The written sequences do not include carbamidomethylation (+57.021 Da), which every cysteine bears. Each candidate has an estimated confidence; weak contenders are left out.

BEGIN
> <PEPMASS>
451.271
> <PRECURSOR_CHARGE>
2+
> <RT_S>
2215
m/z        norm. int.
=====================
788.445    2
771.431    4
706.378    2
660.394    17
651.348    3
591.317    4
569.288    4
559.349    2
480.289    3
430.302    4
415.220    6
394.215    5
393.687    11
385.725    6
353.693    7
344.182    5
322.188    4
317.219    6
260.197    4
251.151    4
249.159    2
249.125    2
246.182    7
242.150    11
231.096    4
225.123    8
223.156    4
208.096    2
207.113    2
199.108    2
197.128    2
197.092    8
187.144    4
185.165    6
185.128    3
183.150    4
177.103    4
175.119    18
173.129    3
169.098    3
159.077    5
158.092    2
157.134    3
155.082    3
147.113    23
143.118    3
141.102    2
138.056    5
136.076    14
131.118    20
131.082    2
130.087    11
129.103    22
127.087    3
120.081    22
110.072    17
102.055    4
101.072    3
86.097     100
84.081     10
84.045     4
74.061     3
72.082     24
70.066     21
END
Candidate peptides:
  LQTELAVK | 99%
Mods: none; Backbone bonds with an ion: 7 of 7; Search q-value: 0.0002; From protein: Uncharacterized protein (Esi_0186_0017, D8LH17); Location: 164-171; Organism: Ectocarpus siliculosus
Peak labels: 72.082: imm. V, 74.061: imm. T, 84.045: imm. E-H2O, 84.081: imm. K-NH3, 86.097: imm. L/I, 101.072: imm. Q, 102.055: imm. E, 129.103: y1-H2O, 130.087: y1-NH3, 147.113: y1, 157.134: int LA-CO, 185.128: int LA, 225.123: b2-NH3, 231.096: int TE, 242.150: b2, 246.182: y2, 317.219: y3, 322.188: y6-NH3^2+, 344.182: int TEL, 385.725: y7-H2O^2+, 415.220: int TELA, 430.302: y4, 559.349: y5, 660.394: y6, 771.431: y7-NH3, 788.445: y7

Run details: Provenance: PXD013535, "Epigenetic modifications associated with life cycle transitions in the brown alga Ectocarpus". Sample origin: Ectocarpus siliculosus. Sample conditions: strain: Ec32; material: histones from isolated nuclei; extract: acid-extracted histones, SDS-PAGE gel band, protease digest. Protease: trypsin. MS instrument: Q Exactive HF-X | fragmentation: HCD.